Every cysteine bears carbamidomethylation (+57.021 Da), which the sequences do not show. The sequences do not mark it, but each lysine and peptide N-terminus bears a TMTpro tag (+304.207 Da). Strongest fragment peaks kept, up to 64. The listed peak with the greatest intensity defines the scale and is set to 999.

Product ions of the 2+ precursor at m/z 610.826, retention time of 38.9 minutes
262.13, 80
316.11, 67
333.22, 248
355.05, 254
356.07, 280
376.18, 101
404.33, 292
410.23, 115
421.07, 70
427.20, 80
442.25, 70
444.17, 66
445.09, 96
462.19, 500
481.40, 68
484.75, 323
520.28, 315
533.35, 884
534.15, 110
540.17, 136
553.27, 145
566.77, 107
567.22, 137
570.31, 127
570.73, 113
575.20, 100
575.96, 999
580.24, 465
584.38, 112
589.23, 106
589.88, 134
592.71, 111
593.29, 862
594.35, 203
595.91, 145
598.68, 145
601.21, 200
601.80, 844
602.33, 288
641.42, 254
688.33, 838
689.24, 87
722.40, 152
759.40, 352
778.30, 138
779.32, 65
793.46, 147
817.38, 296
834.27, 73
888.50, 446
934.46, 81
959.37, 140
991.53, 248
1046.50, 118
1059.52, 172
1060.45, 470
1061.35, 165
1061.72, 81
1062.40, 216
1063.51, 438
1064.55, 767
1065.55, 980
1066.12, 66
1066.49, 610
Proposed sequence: VEPEEASR
Est. probability: 99%
Molecular formula: C45[13C]7H86N12[15N]2O19; Calculated mass: 1219.6369 Da; Cleavages seen: 6 of 7; Species: Streptomyces formicae; Order taken from the database: P3-E4
Fragment assignments:
mz,ion
533.35,b2
601.80,precursor-18^2
688.33,y6
462.19,y4
888.50,b5
759.40,b4
817.38,y7
404.33,b1
333.22,y3
959.37,b6
1046.50,b7
534.15,b2 iso1
689.24,y6 iso1
262.13,y2
316.11,y3-17
444.17,y4-18

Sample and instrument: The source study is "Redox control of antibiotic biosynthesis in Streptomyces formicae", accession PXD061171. The material is from Streptomyces formicae. The sample: material: whole-cell biomass; medium: SFM agar; time: 5 days growth. Digested with trypsin. Data were collected with CID fragmentation on Orbitrap Eclipse. Low-resolution MS/MS; allow 0.5 m/z on fragment masses.